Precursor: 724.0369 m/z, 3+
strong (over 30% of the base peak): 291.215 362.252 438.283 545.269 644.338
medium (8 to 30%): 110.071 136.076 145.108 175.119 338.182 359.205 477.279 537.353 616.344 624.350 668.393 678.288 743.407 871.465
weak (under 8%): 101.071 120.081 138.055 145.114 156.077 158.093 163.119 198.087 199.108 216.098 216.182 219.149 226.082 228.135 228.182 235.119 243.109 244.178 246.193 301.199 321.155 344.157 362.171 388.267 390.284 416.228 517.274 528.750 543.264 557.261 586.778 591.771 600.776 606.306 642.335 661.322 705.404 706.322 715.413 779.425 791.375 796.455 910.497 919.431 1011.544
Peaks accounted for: y1 291.215, y2 438.283, y3 537.353, y4 668.393, y5 796.455, y6 910.497, y7 1011.544, b1 244.178, b2 359.205, b3 416.228, b4 545.269, b5 644.338, b6 743.407, b7 871.465, y5-NH3 779.425, a1 216.182, a4 517.274, a5 616.344, a6 715.413, int QS-H2O 198.087, int QS 216.098, int VQ 228.135, int NQ 243.109, int TNQ 344.157, imm Q 101.071, imm F 120.081, tag ion 145.108
Proposed peptides: {"[iTRAQ4plex]-VN[Deamidated]GEVVQSSNTNQMVFK[iTRAQ4plex]": 0.99}
Modifications: an iTRAQ 4-plex tag on the N-terminus, deamidation on N2 and an iTRAQ 4-plex tag on K17
Precursor mass error: -4.2 ppm
Matched intensity: 56%
Bonds covered: 14 of 16
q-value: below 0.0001
Species: Mus musculus
Precursor neutral mass: 2169.089 Da

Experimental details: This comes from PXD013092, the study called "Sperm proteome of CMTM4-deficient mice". Organism: Mus musculus. Sample details: material: sperm; itraq mix: Cmtm4 knockout and wild type. Peptides were produced with trypsin as the protease. Acquisition was done on Q Exactive.